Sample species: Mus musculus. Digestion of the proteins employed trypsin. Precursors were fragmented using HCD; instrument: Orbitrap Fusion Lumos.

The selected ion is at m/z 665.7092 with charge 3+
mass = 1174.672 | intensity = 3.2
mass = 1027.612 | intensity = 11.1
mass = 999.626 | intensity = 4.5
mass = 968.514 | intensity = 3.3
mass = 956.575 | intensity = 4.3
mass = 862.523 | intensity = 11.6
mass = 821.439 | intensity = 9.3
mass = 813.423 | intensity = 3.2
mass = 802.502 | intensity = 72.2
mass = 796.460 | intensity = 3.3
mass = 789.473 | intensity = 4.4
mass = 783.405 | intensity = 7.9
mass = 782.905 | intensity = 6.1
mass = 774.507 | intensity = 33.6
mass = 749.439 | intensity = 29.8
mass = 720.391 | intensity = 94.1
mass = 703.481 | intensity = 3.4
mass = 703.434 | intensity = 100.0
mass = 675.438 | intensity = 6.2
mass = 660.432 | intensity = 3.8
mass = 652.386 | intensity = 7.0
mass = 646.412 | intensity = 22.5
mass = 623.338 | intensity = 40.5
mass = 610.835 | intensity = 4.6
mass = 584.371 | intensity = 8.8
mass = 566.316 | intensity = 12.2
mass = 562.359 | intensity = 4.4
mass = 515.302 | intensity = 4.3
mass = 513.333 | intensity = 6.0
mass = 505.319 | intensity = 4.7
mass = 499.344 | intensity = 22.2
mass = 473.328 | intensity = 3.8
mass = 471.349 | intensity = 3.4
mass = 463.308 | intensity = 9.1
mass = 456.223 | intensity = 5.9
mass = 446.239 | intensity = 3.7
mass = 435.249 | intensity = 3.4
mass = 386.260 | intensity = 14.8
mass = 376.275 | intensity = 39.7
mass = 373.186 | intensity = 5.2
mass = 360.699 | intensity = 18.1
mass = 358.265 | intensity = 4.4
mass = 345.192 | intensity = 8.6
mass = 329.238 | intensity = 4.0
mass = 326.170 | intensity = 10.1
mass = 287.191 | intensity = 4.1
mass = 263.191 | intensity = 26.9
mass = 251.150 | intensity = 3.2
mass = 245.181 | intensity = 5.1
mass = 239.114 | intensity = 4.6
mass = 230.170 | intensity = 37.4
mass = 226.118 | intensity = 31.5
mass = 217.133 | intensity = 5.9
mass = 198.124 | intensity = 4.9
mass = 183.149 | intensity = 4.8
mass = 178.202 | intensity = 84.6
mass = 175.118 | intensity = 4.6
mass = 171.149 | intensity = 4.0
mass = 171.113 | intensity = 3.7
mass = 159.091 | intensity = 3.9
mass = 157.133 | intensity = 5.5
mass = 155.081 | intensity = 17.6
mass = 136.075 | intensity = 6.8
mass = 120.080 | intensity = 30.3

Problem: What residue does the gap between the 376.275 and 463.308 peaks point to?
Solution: Delta = 87.033; match: serine (S) (residue mass 87.032).

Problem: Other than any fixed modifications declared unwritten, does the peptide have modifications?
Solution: Yes. To be listed: a TMT 6/10/11-plex tag on the N-terminus and a TMT 6/10/11-plex tag on K16.

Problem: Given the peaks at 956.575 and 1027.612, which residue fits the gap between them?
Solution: The residue mass of alanine (A) is 71.037, which matches the gap of 71.037.

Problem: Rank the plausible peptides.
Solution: {"(+229.16)-GVLFGVPGAFTPGCSK(+229.16)": "99%"}

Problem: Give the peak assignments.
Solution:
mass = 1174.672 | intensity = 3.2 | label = b10
mass = 1027.612 | intensity = 11.1 | label = b9
mass = 999.626 | intensity = 4.5 | label = ?
mass = 968.514 | intensity = 3.3 | label = y7
mass = 956.575 | intensity = 4.3 | label = b8
mass = 862.523 | intensity = 11.6 | label = ?
mass = 821.439 | intensity = 9.3 | label = y6
mass = 813.423 | intensity = 3.2 | label = ?
mass = 802.502 | intensity = 72.2 | label = b6
mass = 796.460 | intensity = 3.3 | label = ?
mass = 789.473 | intensity = 4.4 | label = ?
mass = 783.405 | intensity = 7.9 | label = ?
mass = 782.905 | intensity = 6.1 | label = ?
mass = 774.507 | intensity = 33.6 | label = a6
mass = 749.439 | intensity = 29.8 | label = ?
mass = 720.391 | intensity = 94.1 | label = y5
mass = 703.481 | intensity = 3.4 | label = ?
mass = 703.434 | intensity = 100.0 | label = b5
mass = 675.438 | intensity = 6.2 | label = a5
mass = 660.432 | intensity = 3.8 | label = ?
mass = 652.386 | intensity = 7.0 | label = ?
mass = 646.412 | intensity = 22.5 | label = b4
mass = 623.338 | intensity = 40.5 | label = y4
mass = 610.835 | intensity = 4.6 | label = ?
mass = 584.371 | intensity = 8.8 | label = ?
mass = 566.316 | intensity = 12.2 | label = y3
mass = 562.359 | intensity = 4.4 | label = ?
mass = 515.302 | intensity = 4.3 | label = ?
mass = 513.333 | intensity = 6.0 | label = ?
mass = 505.319 | intensity = 4.7 | label = ?
mass = 499.344 | intensity = 22.2 | label = b3
mass = 473.328 | intensity = 3.8 | label = ?
mass = 471.349 | intensity = 3.4 | label = a3
mass = 463.308 | intensity = 9.1 | label = y2
mass = 456.223 | intensity = 5.9 | label = ?
mass = 446.239 | intensity = 3.7 | label = ?
mass = 435.249 | intensity = 3.4 | label = ?
mass = 386.260 | intensity = 14.8 | label = b2
mass = 376.275 | intensity = 39.7 | label = y1
mass = 373.186 | intensity = 5.2 | label = PGAF internal
mass = 360.699 | intensity = 18.1 | label = y5++
mass = 358.265 | intensity = 4.4 | label = a2
mass = 345.192 | intensity = 8.6 | label = ?
mass = 329.238 | intensity = 4.0 | label = ?
mass = 326.170 | intensity = 10.1 | label = ?
mass = 287.191 | intensity = 4.1 | label = b1
mass = 263.191 | intensity = 26.9 | label = ?
mass = 251.150 | intensity = 3.2 | label = ?
mass = 245.181 | intensity = 5.1 | label = ?
mass = 239.114 | intensity = 4.6 | label = ?
mass = 230.170 | intensity = 37.4 | label = tag ion
mass = 226.118 | intensity = 31.5 | label = PGA internal
mass = 217.133 | intensity = 5.9 | label = ?
mass = 198.124 | intensity = 4.9 | label = ?
mass = 183.149 | intensity = 4.8 | label = ?
mass = 178.202 | intensity = 84.6 | label = ?
mass = 175.118 | intensity = 4.6 | label = ?
mass = 171.149 | intensity = 4.0 | label = ?
mass = 171.113 | intensity = 3.7 | label = ?
mass = 159.091 | intensity = 3.9 | label = ?
mass = 157.133 | intensity = 5.5 | label = ?
mass = 155.081 | intensity = 17.6 | label = PG internal
mass = 136.075 | intensity = 6.8 | label = ?
mass = 120.080 | intensity = 30.3 | label = imm(F)